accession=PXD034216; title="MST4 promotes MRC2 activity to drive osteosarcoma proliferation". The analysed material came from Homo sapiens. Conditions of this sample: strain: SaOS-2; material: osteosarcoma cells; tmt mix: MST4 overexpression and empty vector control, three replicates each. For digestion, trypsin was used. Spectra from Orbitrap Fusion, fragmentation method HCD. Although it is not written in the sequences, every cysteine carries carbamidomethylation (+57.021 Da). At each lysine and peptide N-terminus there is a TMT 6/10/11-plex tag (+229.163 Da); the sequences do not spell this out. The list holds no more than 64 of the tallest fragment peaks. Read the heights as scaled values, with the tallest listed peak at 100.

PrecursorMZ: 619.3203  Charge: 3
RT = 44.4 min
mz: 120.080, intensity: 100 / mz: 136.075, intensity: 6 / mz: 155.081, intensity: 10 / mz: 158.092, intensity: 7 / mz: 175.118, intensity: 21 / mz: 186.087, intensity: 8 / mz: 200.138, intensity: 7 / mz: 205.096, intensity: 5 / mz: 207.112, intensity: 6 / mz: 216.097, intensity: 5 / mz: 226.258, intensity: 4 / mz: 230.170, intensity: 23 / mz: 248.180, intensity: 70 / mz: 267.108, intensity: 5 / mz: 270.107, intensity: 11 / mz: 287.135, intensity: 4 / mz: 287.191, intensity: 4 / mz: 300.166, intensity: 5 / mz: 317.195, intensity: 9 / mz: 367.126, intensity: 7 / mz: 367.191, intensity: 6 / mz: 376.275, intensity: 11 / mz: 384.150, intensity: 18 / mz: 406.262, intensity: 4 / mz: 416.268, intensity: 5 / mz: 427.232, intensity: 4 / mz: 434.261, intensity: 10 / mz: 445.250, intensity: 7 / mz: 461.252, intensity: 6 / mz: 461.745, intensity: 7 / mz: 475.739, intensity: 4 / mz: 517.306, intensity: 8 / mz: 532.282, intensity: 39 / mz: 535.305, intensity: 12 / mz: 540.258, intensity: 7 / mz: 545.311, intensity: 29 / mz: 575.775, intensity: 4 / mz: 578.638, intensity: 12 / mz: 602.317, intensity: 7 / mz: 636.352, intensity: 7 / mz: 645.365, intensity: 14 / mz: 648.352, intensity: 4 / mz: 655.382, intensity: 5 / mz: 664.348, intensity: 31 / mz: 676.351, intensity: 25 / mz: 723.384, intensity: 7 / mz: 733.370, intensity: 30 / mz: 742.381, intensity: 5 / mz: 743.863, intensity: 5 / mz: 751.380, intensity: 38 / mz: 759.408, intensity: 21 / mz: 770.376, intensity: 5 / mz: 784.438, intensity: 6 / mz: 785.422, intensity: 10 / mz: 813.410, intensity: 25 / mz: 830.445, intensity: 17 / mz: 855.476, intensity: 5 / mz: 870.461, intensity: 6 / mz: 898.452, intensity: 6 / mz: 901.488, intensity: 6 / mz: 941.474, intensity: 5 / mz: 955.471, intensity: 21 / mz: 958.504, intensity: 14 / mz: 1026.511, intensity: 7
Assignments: y1 +R 175.118, y3 +AA 317.195, y4 +Q 445.250, y5 +S 532.282, y6 +I 645.365, y7 +N 759.408, y8 +A 830.445, y9 +A 901.488, y10 +G 958.504, b1 +G 287.191, b2 +F 434.261, b3 +T 535.305, b4 +E 664.348, b5 +S 751.380, b6 +F 898.452, b7 +G 955.471, b8 +A 1026.511, y1-17 158.092, y3-17 300.166, y7-17 742.381, y10-17 941.474, b5-18 733.370, a2 406.262, a4 636.352, a5 723.384, internal AN 186.087, internal FG 205.096, internal SQ 216.097, internal SQA 287.135, F immonium 120.080, intact tag 230.170
Best match: GFTESFGAANISQAAR
Est. probability: 99%
Modifications: only the fixed ones
Elemental formula: C78[13C]4H127N22[15N]O26
Theoretical neutral mass: 1854.9427 Da
Share of listed intensity explained: 59%
Bonds covered: 14 of 15
Species: Homo sapiens
Precursor neutral mass: 1854.939 Da